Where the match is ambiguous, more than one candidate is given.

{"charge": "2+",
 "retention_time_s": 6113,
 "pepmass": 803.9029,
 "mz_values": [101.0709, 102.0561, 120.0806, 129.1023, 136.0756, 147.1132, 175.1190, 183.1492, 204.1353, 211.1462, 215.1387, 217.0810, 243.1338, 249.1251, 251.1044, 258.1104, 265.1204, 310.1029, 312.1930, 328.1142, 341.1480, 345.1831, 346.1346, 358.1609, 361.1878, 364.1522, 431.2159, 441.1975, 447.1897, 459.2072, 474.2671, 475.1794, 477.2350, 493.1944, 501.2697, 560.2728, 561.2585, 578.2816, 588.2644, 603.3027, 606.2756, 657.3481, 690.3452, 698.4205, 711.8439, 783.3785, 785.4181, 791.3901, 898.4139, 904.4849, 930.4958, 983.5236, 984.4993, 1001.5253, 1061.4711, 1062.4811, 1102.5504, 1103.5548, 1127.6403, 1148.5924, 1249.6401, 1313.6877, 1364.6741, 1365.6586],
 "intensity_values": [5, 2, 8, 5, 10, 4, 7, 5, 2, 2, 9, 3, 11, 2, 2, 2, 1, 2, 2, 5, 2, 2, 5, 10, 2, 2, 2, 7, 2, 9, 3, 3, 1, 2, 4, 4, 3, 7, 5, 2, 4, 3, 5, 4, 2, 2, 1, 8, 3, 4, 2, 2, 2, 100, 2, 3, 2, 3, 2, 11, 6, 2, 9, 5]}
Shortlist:
1. LEDTFPLTSEIADR (very strong)
Modifications: none; Theoretical neutral mass: 1605.7886 Da; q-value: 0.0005; Measured neutral mass: 1605.791 Da
Peaks accounted for:
102.0561	imm. E
120.0806	imm. F
175.1190	y1
183.1492	internal PL-CO
211.1462	internal PL
215.1387	a2
217.0810	internal DT
243.1338	b2
249.1251	internal TF
312.1930	internal PLT
358.1609	b3
361.1878	y3
364.1522	internal DTF
431.2159	a4
441.1975	b4-H2O
459.2072	b4
474.2671	y4
493.1944	internal EDTF
501.2697	y9 2+
578.2816	a5
588.2644	b5-H2O
603.3027	y5
606.2756	b5
690.3452	y6
791.3901	y7
904.4849	y8
983.5236	y9-H2O
984.4993	y9-NH3
1001.5253	y9
1148.5924	y10
1249.6401	y11
1364.6741	y12

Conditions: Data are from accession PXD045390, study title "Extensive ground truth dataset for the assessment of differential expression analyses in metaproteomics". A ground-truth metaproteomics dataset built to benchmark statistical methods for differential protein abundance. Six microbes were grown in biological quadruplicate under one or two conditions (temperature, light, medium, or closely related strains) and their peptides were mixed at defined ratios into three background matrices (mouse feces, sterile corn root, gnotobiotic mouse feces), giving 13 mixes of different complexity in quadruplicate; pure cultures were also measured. Proteins were subjected to digestion with trypsin. The instrument in this experiment was Orbitrap Exploris 480; ions were fragmented by HCD.